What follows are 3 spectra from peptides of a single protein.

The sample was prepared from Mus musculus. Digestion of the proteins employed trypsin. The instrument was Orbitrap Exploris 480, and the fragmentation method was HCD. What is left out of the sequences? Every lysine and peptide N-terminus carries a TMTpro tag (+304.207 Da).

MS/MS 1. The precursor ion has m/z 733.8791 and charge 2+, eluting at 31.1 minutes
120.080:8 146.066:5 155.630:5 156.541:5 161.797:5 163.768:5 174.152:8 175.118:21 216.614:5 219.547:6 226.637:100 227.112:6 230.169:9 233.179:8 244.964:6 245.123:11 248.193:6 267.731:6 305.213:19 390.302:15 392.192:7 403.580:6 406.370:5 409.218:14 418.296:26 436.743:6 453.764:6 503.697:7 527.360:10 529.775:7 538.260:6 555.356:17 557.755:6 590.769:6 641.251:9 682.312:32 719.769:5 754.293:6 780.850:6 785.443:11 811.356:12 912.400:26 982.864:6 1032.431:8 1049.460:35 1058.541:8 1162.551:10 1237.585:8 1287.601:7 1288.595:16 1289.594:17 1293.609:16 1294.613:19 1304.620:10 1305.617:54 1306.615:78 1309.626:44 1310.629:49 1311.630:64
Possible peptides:
1. LHTESGEFSR (99%)
Annotation: 1049.46 y(9), 682.31 y(6), 912.40 y(8), 418.30 b(1), 175.12 y(1), 305.21 whole tag, 555.36 b(2), 390.30 a(1), 409.22 y(3), 811.36 y(7), 785.44 b(4), 245.12 y(2)-NH3, 527.36 a(2), 1058.54 b(7), 1032.43 y(9)-NH3, 120.08 F immonium, 392.19 y(3)-NH3, 529.78 b(7)++, 436.74 b(5)++, 538.26 y(4)

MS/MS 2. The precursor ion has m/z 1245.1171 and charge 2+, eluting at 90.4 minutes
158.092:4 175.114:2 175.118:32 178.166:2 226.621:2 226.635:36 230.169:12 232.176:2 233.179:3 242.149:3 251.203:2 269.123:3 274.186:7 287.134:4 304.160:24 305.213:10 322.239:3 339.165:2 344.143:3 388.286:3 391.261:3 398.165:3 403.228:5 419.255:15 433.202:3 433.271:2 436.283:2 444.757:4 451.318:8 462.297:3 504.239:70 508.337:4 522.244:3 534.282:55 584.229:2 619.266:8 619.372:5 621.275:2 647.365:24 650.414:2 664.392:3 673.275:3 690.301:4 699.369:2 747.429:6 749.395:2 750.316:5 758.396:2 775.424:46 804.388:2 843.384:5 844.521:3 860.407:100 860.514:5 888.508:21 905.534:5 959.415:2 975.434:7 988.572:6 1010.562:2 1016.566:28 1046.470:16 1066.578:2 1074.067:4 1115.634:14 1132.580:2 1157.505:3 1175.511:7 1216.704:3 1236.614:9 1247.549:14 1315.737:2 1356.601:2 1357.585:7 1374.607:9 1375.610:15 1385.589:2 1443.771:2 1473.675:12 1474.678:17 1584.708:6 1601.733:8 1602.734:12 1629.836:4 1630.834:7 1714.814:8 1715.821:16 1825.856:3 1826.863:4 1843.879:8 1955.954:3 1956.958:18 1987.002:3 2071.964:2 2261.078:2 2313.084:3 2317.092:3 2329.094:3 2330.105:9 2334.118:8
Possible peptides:
1. NDLQLQVQAEADGLADAEER (99%)
Annotation: 860.41 y(8), 504.24 y(4), 534.28 b(2), 775.42 b(4), 175.12 y(1), 1016.57 b(6), 304.16 y(2), 647.37 b(3), 888.51 b(5), 1474.68 y(14) isotope, 1046.47 y(10), 419.26 b(1), 1375.61 y(13) isotope, 1115.63 b(7), 1602.73 y(15) isotope, 1473.68 y(14), 305.21 whole tag, 1374.61 y(13), 1236.61 prec-NH3++, 1601.73 y(15), 1714.81 y(16), 619.27 y(5), 1357.59 y(13)-NH3, 1630.83 b(12) isotope, 1175.51 y(11), 975.43 y(9), 1584.71 y(15)-NH3, 747.43 a(4), 988.57 a(6), 843.38 y(8)-NH3, 860.51 a(5), 619.37 a(3), 158.09 y(1)-NH3, 690.30 y(6), 1629.84 b(12), 287.13 y(2)-NH3, 1826.86 y(17)-NH3 isotope, 433.20 y(3), 1955.95 y(18), 242.15 internal LQ, 673.28 y(6)-NH3, 391.26 a(1), 1825.86 y(17)-NH3, 1157.51 y(11)-H2O, 1443.77 b(10), 1356.60 y(13)-H2O, 758.40 b(4)-NH3

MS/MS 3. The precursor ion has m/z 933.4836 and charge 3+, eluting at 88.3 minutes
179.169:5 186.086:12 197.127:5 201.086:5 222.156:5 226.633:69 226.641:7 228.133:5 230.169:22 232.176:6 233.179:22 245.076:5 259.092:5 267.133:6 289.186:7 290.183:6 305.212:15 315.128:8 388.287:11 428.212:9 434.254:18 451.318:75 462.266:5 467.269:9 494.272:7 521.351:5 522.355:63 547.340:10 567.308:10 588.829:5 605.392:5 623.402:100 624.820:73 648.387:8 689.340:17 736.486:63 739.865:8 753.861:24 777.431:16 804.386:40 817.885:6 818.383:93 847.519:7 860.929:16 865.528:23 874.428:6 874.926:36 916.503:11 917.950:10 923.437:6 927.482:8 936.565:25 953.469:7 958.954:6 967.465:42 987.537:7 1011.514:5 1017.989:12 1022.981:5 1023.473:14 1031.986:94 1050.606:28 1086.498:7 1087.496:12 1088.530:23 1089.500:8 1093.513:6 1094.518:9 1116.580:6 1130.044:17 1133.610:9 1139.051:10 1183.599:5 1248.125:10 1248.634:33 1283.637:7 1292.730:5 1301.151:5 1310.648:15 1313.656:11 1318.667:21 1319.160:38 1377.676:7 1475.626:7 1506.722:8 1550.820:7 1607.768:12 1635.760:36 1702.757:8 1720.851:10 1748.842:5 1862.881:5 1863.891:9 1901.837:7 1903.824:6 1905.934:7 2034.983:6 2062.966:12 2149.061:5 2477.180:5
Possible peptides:
1. ELTERAEDEEEINAELTAK (99%)
Annotation: 623.40 y(3), 1031.99 b(15)++, 818.38 b(11)++, 451.32 y(1), 624.82 b(8)++, 522.36 y(2), 736.49 y(4), 967.47 b(14)++, 1635.76 b(11), 874.93 b(12)++, 1248.63 b(8), 1050.61 y(7), 936.57 y(6), 753.86 b(10)++, 865.53 y(5), 1088.53 b(16)++, 434.25 b(1), 689.34 b(9)++, 1130.04 b(17)-H2O++, 777.43 b(4), 305.21 whole tag, 1023.47 b(15)-NH3++, 2062.97 b(15), 1607.77 a(11), 186.09 internal NA, 916.50 b(5)-NH3, 1139.05 b(17)++, 567.31 b(7)++, 547.34 b(2), 1720.85 a(12), 1863.89 b(13) isotope, 1133.61 b(7), 428.21 internal EINA, 467.27 b(5)++, 1506.72 b(10), 927.48 prec-H2O+++, 648.39 b(3), 315.13 internal NAE, 847.52 y(5)-H2O, 1377.68 b(9), 494.27 b(6)-NH3++, 1550.82 y(11), 987.54 b(6)-NH3, 958.95 b(14)-NH3++, 923.44 b(13)-NH3++, 2034.98 a(15), 1116.58 b(7)-NH3, 259.09 internal EE, 245.08 internal ED, 228.13 internal IN, 201.09 internal AE, 1748.84 b(12), 1292.73 y(9), 1011.51 y(15)++, 1022.98 b(15)-H2O++, 605.39 y(3)-H2O, 1862.88 b(13)

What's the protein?
Myosin-4 (Myh4, Q5SX39).